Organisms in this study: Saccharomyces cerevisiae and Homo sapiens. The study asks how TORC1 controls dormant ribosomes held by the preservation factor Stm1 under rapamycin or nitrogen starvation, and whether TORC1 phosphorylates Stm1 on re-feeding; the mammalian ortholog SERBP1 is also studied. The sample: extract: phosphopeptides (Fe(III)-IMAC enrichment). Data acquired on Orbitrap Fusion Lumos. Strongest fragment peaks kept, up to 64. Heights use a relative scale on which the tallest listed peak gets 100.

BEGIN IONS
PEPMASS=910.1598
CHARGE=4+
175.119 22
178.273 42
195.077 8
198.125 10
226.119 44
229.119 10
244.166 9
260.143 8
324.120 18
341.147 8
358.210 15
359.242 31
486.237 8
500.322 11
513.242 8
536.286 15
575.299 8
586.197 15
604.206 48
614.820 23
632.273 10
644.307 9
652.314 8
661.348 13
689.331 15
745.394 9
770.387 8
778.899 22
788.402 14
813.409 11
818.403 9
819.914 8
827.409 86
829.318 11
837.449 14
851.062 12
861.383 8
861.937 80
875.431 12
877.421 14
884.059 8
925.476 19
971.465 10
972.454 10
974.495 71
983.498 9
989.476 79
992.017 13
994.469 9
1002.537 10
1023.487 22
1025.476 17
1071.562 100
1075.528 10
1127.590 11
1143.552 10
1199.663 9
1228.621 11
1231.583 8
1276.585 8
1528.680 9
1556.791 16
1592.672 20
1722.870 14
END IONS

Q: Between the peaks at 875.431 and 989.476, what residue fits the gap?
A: The difference is 114.045, which corresponds to asparagine (N), residue mass 114.043.

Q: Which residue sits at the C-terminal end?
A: R = arginine.

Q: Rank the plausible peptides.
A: KTQPSM[Oxidation]VSNPGSC[Carbamidomethyl]SDPQPS[Phospho]PEMKPHSYLDAIR, 0.99

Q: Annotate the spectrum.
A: y9 = 1071.562; y15-H3PO4++ = 861.937; b9 = 989.476; internal PGSC[Carbamidomethyl]SD = 604.206; internal QP = 226.119; y3 = 359.242; y13++ = 778.899; y1 = 175.119; y17++ = 1023.487; b15 = 1592.672; b9-CH4SO = 925.476; y13 = 1556.791; b3 = 358.210; y9++ = 536.286; b6 = 689.331; b7 = 788.402; y7 = 837.449; y15-H3PO4 = 1722.870; b8 = 875.431; y14-H3PO4++ = 813.409; internal LD = 229.119; b9-H2O = 971.465; y19-H3PO4++ = 1075.528; b9-NH3 = 972.454; internal PSM[Oxidation]VSN = 632.273; b11 = 1143.552; internal QP-CO = 198.125; y10 = 1199.663; b15-CH4SO = 1528.680; b9-H2O++ = 486.237; internal DPQ = 341.147; internal MK = 260.143; b7-H2O = 770.387

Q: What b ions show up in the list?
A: b3, b6, b7, b8, b9, b11 and b15.

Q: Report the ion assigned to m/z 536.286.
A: The signal at m/z 536.286 is annotated y9++: the last 9 residues (PHSYLDAIR), charge 2+.

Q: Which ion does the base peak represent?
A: For m/z 1071.562, the assignment is y9: the last 9 residues (PHSYLDAIR), charge 1+.

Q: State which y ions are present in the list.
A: y1, y3, y7, y9, y10, y13 and y17.